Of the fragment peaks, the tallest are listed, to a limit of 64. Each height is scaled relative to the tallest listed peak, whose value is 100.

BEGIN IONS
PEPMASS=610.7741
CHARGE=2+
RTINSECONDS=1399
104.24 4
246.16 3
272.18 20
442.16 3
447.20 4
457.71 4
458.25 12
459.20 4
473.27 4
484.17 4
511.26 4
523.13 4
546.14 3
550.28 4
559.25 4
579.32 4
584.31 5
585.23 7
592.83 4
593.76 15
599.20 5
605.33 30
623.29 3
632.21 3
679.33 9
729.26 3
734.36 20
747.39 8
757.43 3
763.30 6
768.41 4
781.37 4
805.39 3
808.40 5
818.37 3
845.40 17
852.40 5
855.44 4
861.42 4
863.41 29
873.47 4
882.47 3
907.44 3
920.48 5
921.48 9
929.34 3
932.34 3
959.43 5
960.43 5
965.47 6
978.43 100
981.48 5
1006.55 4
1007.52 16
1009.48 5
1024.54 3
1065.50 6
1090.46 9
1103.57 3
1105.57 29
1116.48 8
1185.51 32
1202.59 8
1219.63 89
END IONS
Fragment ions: y7 (978.43), y4 (605.33), y6 (863.41), y2 (272.18), y5 (734.36), y6-H2O (845.40), y3 (458.25), b6 (763.30), y7-H2O (960.43), b5-NH3 (599.20), b7-NH3 (932.34)
Interpretation: NQDEEFWPR
Estimated confidence: 99%
Molecular formula: C54H73N15O18; Monoisotopic mass: 1219.5258 Da; Precursor error: +6.4 ppm; Cleavages seen: 6 of 8; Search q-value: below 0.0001; Observed mass: 1219.534 Da; Order not fixed by the main ion series: N1-Q2, P8-R9

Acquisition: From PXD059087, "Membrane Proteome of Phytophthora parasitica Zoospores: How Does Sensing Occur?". The sample was taken from Phytophthora nicotianae. Experimental condition: material: zoospore flagella membrane fraction; time: zoospore stage; medium: V8 liquid medium, then 2% water agar for 7 days, zoospores released in water; extract: membrane-enriched (Mem-PER), SDS-PAGE gel band in-gel tryptic digest. Peptides were produced with trypsin as the protease. Recorded on timsTOF Pro.